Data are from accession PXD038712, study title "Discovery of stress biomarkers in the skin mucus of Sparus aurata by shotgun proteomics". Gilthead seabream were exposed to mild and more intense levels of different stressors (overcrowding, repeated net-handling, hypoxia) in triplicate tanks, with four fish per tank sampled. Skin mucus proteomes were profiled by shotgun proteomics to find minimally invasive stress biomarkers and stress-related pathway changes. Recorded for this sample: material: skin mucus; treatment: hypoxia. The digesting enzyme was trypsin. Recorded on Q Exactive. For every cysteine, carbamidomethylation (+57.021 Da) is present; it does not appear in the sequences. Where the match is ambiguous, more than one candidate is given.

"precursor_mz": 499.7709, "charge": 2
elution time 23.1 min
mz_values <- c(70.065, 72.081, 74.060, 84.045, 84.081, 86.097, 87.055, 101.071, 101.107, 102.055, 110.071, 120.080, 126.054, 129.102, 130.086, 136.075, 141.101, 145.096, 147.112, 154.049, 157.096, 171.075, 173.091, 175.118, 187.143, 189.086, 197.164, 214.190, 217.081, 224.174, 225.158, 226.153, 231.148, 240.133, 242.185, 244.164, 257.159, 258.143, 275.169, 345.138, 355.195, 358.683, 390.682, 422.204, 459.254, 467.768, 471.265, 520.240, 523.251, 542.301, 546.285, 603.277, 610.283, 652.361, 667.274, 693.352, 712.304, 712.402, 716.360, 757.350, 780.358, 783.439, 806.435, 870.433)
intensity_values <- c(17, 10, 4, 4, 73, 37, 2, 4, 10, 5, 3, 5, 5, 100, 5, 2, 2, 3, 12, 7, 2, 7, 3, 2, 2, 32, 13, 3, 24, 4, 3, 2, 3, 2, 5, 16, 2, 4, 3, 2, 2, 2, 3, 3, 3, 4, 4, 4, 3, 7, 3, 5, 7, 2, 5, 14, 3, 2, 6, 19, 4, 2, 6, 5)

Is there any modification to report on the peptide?
Yes. Modification(s): oxidation on M6.

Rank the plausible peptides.
* KIFSTM(+15.99)QK (99%)

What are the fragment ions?
immonium T (74.060), immonium Q-NH3 (84.045), immonium K-NH3 (84.081), immonium L/I (86.097), immonium Q (101.071), a1 (101.107), immonium F (120.080), y1-H2O (129.102), y1-NH3 (130.086), y1 (147.112), a2 (214.190), b2-H2O (224.174), b2-NH3 (225.158), b2 (242.185), y2-H2O (257.159), y2-NH3 (258.143), y2 (275.169), y3 (422.204), b4-NH3 (459.254), precursor-CH4SO++ (467.768), y4 (523.251), y5-CH4SO (546.285), y5 (610.283), y6-CH4SO (693.352), y6 (757.350), y7-CH4SO (806.435), y7 (870.433)

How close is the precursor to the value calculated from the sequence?
The deviation from the calculated m/z of 499.7706 is +0.6 ppm.

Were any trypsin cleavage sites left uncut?
1 altogether: after K1.